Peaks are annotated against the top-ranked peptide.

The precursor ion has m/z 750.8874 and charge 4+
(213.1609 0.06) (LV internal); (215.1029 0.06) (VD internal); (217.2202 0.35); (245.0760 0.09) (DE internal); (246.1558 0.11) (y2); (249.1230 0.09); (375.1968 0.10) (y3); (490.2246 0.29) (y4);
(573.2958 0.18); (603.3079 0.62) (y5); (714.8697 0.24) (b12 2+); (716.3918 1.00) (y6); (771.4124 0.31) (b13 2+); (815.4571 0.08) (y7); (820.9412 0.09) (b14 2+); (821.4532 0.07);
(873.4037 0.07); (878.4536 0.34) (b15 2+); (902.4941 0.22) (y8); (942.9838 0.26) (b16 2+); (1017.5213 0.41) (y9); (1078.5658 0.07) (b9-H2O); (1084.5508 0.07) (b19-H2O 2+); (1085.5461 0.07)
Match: KENMVQRPLNFALVDEVDSVLIDEAR (confidence 90%)
PTMs: none
Formula: C130H214N36O43S
Mass error: -6.0 ppm
Share of listed intensity explained: 84%
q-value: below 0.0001
Source protein: Protein translocase subunit SecA (secA, Q8DSF0)
Species: Streptococcus mutans
Order not fixed by the main ion series: K1-A12, A25-R26

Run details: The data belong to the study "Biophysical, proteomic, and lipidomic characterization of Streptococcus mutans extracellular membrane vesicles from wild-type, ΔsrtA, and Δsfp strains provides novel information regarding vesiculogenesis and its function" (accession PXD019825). This one is from Streptococcus mutans serotype C. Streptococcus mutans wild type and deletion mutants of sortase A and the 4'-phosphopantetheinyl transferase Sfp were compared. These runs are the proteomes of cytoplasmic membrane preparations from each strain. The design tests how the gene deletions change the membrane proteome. Conditions of this sample: material: cytoplasmic membrane; medium: Terleckyj defined medium; genotype: sfp deletion. Proteolytic enzyme: trypsin. Measurements were performed with Q Exactive HF as the instrument.